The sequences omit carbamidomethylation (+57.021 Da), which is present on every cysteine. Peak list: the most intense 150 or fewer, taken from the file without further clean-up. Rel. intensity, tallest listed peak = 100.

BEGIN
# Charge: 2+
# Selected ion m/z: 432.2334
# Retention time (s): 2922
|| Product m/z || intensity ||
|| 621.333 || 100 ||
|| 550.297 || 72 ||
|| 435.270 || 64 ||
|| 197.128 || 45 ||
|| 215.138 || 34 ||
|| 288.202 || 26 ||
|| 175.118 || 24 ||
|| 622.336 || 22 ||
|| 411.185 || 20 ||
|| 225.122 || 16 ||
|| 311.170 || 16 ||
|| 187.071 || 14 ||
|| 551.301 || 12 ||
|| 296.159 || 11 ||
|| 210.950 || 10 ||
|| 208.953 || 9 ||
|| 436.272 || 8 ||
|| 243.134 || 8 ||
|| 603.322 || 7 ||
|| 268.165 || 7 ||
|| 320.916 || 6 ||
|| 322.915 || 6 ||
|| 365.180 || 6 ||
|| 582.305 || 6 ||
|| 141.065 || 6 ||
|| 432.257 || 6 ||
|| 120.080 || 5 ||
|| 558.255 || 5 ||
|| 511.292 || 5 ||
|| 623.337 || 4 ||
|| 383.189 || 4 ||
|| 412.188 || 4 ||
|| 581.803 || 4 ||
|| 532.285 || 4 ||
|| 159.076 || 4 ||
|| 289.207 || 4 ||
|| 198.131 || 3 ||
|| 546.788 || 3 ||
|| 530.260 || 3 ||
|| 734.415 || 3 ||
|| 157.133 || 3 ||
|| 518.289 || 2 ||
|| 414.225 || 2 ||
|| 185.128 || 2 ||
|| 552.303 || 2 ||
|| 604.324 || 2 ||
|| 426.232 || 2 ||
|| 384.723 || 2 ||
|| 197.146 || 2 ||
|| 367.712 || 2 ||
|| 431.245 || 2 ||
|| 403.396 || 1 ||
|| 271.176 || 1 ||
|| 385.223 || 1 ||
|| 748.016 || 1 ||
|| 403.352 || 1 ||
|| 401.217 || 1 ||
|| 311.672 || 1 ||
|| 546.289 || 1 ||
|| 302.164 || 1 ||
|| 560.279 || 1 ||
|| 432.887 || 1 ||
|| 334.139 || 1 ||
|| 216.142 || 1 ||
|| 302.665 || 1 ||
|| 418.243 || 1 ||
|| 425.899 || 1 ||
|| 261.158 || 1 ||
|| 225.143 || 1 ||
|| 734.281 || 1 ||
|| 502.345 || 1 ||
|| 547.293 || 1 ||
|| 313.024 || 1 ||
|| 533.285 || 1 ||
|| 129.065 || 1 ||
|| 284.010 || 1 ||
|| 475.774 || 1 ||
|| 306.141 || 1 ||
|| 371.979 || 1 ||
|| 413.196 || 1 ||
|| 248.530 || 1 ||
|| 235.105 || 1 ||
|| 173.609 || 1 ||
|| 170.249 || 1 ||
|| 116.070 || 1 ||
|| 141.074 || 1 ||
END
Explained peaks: y1 = 175.12, y2 = 288.20, y3 = 435.27, y4 = 550.30, y5 = 621.33, y5++ = 311.17, y6 = 734.42, y6++ = 367.71, b2 = 243.13, y2-NH3 = 271.18, y3-NH3 = 418.24, y4-H2O = 532.29, y5-H2O = 603.32, y5-H2O++ = 302.16, b2-H2O = 225.12, b3-H2O = 296.16, b4-H2O = 411.19, b5-H2O = 558.26, a2 = 215.14, int(LA-CO) = 157.13, int(AD-CO) = 159.08, int(LA) = 185.13, int(AD) = 187.07, int(FI) = 261.16, int(ADF) = 334.14, Imm-F = 120.08, a2 M+1 = 216.14, y2 M+1 = 289.21, y5++ M+1 = 311.67, b4-H2O M+1 = 412.19, y3 M+1 = 436.27, y4-H2O M+1 = 533.29, y4 M+1 = 551.30, y4 M+2 = 552.30, y5-H2O M+1 = 604.32, y5 M+1 = 622.34, y5 M+2 = 623.34
First choice: ELADFIR [very high]
PTMs: none
Chemical formula: C39H62N10O12
Calculated monoisotopic mass: 862.4549 Da
Mass error: -3.0 ppm
Intensity explained: 75%
Bond coverage: 6 of 6
Measured neutral mass: 862.452 Da
Order taken from the database: none

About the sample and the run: The sample originates from Homo sapiens. The protein sample was treated with trypsin for digestion. Precursor fragmentation: HCD.